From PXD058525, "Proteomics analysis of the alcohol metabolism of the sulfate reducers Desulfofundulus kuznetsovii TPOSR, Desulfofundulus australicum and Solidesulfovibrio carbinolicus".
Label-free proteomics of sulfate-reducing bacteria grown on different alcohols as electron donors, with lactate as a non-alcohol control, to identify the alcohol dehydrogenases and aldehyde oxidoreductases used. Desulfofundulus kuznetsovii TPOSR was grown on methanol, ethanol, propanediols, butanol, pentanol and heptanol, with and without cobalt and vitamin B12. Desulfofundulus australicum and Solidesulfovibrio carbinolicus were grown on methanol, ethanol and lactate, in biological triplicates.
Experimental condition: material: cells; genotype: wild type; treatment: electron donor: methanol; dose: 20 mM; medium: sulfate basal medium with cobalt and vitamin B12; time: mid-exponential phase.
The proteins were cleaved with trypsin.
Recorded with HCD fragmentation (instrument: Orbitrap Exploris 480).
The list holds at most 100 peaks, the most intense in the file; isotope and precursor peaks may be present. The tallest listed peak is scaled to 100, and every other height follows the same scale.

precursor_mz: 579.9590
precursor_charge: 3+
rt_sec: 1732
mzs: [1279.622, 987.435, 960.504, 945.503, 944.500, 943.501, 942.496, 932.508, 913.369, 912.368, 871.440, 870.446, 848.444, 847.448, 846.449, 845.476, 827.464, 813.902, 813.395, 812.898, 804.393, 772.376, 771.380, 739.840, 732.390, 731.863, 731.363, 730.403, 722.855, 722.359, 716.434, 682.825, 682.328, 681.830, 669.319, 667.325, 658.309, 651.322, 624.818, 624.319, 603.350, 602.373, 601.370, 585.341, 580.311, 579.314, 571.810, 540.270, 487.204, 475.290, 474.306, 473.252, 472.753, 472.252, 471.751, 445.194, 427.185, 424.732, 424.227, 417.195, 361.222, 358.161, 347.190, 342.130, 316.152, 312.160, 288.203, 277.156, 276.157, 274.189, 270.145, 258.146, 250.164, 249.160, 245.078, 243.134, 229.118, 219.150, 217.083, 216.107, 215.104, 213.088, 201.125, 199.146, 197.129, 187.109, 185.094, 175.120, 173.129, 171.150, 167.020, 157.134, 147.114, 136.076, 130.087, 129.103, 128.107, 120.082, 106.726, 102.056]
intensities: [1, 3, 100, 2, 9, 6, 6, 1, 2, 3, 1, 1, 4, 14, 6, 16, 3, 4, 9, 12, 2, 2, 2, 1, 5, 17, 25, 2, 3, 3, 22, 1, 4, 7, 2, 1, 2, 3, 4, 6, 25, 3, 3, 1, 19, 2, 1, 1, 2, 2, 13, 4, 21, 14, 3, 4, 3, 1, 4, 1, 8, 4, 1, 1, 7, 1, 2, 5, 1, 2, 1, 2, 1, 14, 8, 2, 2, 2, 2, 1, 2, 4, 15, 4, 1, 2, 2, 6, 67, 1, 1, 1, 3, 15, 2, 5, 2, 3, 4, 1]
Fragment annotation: Imm-E 102.056 | y_1-H2O+ 129.103 | y_1-NH3+ 130.087 | Imm-Y 136.076 | y_1+ 147.114 | a_2+ 249.160 | a_2+ isotope 250.164 | y_2-H2O+ 258.146 | y_2+ 276.157 | b_2+ 277.156 | y_3+ 347.190 | y_4+ 475.290 | y_9++ 624.319 | y_9++ isotope 624.818 | y_10++ 681.830 | y_10++ isotope 682.328 | y_10++ 2nd isotope 682.825 | y_11-H2O++ 722.359 | y_11-H2O++ isotope 722.855 | y_11++ 731.363 | y_11++ isotope 731.863 | y_12-NH3++ 804.393 | y_12++ 812.898 | y_12++ isotope 813.395 | y_12++ 2nd isotope 813.902 | y_7+ 932.508
Putative IDs: {"LYVDWERWDKAEK": 0.99}
PTMs: none; Precursor mass error: +1.7 ppm; Matched intensity: 23%; Backbone bonds with an ion: 9 of 12; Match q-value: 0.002; Neutral mass: 1736.855 Da
Probable co-eluting peptide: SIDELELSVR/2 at m/z 580.81, with y_1+ 175.120 | b_2+ 201.125 | y_2+ 274.189 | b_3+ 316.152 | y_3+ 361.222 | b_4+ 445.194 | y_4+ 474.306 | y_5+ 603.350 | y_6+ 716.434 | y_7+ 845.476 | y_8+ 960.504